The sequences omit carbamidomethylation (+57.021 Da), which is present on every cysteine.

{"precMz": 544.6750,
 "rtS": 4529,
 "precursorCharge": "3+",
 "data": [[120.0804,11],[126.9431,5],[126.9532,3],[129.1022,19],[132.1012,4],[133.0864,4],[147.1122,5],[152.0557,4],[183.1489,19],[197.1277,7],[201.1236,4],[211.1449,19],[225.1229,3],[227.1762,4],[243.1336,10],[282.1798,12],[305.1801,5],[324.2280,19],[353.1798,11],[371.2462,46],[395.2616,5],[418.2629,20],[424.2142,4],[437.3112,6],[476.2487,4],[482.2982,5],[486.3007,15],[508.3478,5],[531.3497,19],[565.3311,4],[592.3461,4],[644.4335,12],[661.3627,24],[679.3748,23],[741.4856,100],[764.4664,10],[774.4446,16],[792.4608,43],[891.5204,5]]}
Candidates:
#1 [Gln->pyro-Glu]-QAKPLASLVPLILASK, 0.99
Mods: cyclisation to pyroglutamate on the N-terminus
Monoisotopic mass: 1631.0022 Da
Bonds covered: 9 of 15
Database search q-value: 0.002
From protein: non-specific serine/threonine protein kinase (PAK3, A0A2B4RIQ6)
Labelled peaks:
y1: 147.1122
y3: 305.1801
y4: 418.2629
y5: 531.3497
y6: 644.4335
y7: 741.4856
y7^2+: 371.2462
b6: 592.3461
b7: 679.3748
b8: 792.4608
b9: 891.5204
y1-18: 129.1022
y4-17^2+: 201.1236
b7-18: 661.3627
b8-18: 774.4446
a8: 764.4664
PL-28 internal: 183.1489
VP internal: 197.1277
PL internal: 211.1449
LI internal: 227.1762
PLA internal: 282.1798
PLI internal: 324.2280
PLIL internal: 437.3112
PLASL internal: 482.2982
PLILA internal: 508.3478

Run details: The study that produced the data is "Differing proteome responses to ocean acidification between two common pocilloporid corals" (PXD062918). The sample is from Stylophora pistillata. The sample: material: whole body tissue; treatment: seawater pCO2 ~940 ppm; time: 62 days; medium: seawater at 28 C; method: Q Exactive HF, label-free. The peptides come from proteins digested with trypsin. The technique used to fragment the peptides was HCD.